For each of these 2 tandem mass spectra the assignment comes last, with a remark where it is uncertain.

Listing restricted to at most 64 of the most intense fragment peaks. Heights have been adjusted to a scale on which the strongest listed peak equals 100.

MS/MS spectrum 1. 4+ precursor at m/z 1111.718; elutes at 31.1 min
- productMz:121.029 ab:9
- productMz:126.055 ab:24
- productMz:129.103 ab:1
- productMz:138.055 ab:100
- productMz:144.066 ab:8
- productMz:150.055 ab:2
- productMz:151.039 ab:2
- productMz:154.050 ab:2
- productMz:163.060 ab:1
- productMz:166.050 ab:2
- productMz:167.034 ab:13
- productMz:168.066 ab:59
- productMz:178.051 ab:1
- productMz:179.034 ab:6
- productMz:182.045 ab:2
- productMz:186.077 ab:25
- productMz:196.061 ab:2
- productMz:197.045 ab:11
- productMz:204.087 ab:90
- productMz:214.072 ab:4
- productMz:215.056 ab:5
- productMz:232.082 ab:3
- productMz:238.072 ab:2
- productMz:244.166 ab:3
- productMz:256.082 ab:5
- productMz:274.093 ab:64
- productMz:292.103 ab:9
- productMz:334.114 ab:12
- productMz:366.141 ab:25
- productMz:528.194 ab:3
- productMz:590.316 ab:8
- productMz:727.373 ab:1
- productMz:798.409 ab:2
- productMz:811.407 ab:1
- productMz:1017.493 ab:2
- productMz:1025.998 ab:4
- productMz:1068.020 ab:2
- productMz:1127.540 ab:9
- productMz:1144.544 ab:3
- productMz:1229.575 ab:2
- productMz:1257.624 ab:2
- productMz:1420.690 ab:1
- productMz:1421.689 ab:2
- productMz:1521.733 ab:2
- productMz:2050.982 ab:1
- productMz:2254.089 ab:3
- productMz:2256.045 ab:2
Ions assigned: 590.316 = y6, 727.373 = y7 +H, 798.409 = y8 +A, 1144.544 = y11 +C(+57.02)SV, 1257.624 = y12 +I, 1420.690 = y13 +Y, 1521.733 = y14 +T, 129.103 = y1-H2O, 138.055 = HexNAc fragment oxonium, 144.066 = HexNAc fragment oxonium, 168.066 = HexNAc-2H2O oxonium, 186.077 = HexNAc-H2O oxonium, 204.087 = HexNAc oxonium, 274.093 = NeuAc-H2O oxonium, 292.103 = NeuAc oxonium, 366.141 = HexHexNAc oxonium, 528.194 = Hex2HexNAc oxonium, 1025.998 = Y0++, 1127.540 = Y1++, 2050.982 = Y0, 1421.689 = y13 isotope
Sequences that fit:
1. SSLNQTYIC(+57.02)SVAHPASSTK carrying about 2393 Da of N-glycan of unsettled composition (fairly confident)

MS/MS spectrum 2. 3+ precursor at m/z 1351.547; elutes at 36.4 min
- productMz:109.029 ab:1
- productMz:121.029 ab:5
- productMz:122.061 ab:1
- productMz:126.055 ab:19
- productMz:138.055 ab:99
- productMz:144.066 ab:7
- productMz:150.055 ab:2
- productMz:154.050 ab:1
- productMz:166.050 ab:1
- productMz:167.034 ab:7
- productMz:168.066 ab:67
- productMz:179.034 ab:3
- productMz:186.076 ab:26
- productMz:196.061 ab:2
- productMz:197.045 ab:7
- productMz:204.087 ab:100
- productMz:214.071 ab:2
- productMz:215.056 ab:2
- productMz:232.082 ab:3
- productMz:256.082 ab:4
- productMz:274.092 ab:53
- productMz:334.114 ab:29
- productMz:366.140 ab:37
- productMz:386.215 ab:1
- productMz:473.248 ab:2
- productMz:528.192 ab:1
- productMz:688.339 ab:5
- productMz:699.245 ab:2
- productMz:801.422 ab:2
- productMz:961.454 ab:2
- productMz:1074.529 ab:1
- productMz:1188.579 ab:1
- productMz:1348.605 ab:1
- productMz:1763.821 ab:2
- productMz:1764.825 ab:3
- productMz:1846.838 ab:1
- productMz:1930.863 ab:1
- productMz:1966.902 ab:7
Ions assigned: -
Sequences that fit: not identified

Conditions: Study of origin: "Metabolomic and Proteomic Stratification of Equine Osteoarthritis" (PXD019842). organism=Equus caballus. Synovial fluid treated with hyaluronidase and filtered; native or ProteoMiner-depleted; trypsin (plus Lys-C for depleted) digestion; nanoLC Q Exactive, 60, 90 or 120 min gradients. Protease used: trypsin. Measurements were performed with Q Exactive as the instrument.